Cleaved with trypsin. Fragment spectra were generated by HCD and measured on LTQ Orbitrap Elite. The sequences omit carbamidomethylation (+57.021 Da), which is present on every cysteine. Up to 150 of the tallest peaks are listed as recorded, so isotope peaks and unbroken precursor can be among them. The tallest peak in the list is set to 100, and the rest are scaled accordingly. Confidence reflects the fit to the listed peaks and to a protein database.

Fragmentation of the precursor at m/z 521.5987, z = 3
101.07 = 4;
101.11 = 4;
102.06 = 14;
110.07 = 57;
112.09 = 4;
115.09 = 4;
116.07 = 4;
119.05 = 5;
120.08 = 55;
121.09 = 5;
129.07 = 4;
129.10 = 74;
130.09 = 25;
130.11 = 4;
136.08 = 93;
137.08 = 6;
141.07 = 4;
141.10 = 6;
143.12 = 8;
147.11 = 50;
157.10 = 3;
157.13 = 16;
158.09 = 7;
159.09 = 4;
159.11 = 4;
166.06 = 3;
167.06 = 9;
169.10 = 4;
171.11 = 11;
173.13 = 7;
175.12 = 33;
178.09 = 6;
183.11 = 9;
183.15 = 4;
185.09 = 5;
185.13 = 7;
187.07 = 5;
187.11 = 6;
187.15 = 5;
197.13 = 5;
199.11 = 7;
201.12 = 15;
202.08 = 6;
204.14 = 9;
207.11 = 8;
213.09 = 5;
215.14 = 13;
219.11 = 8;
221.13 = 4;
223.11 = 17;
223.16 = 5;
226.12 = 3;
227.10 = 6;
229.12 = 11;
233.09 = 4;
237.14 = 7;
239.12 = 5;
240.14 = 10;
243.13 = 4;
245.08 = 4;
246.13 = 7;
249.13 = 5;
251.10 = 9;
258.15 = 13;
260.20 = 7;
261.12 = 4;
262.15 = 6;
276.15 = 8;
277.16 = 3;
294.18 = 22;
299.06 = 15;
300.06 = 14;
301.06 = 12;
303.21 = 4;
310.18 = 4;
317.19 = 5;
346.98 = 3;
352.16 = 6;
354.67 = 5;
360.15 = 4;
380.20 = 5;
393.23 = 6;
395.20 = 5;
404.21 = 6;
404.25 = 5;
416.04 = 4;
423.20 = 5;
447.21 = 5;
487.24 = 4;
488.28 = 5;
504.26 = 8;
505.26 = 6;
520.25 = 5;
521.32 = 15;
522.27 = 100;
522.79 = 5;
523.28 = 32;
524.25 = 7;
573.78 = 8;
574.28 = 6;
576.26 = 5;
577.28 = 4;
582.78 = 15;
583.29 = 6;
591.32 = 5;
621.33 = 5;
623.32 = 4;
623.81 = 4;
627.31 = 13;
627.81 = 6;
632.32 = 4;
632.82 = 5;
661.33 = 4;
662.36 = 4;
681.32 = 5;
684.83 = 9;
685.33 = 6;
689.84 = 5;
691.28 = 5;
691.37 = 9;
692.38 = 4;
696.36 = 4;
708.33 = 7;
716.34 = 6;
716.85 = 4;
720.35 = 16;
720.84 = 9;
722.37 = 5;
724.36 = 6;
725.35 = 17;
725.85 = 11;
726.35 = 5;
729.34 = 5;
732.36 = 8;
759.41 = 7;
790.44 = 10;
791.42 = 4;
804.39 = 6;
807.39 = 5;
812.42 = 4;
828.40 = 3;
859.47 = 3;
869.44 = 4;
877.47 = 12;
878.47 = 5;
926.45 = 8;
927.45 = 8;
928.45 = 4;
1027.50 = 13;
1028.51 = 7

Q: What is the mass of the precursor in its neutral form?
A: 1561.774 Da, where the mass equals 3 times (m/z − 1.00728).

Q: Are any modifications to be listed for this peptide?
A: No modifications to list.

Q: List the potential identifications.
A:
1) IADVHTTEYEKEK (confidence 0.99)

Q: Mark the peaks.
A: [(147.11, "y1"), (276.15, "y2"), (404.25, "y3"), (696.36, "y5"), (926.45, "y7"), (1027.50, "y8"), (582.78, "y9^2"), (632.32, "y10^2"), (689.84, "y11^2"), (725.35, "y12^2"), (185.13, "b2"), (129.10, "y1-H2O"), (130.09, "y1-NH3"), (258.15, "y2-H2O"), (807.39, "y6-H2O"), (573.78, "y9-H2O^2"), (623.32, "y10-H2O^2"), (623.81, "y10-NH3^2"), (681.32, "y11-NH3^2"), (716.34, "y12-H2O^2"), (157.13, "a2"), (352.16, "int DVH"), (423.20, "int ADVH"), (101.11, "K immonium"), (102.06, "E immonium"), (110.07, "H immonium"), (136.08, "Y immonium"), (130.11, "y1-H2O M+1"), (137.08, "Y immonium M+1"), (277.16, "y2 M+1"), (574.28, "y9-H2O^2 M+1"), (583.29, "y9^2 M+1"), (632.82, "y10^2 M+1"), (716.85, "y12-H2O^2 M+1"), (725.85, "y12^2 M+1"), (726.35, "y12^2 M+2"), (1028.51, "y8 M+1")]

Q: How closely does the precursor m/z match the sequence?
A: That is an error of +7.6 ppm, since the calculated m/z is 521.5947.

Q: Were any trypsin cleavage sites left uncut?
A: 1, after K11.

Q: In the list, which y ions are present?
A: y1, y2, y3, y5, y7, y8, y9, y10, y11 and y12.

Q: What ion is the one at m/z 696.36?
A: The ion y5 accounts for m/z 696.36: the last 5 residues (YEKEK), charge 1+.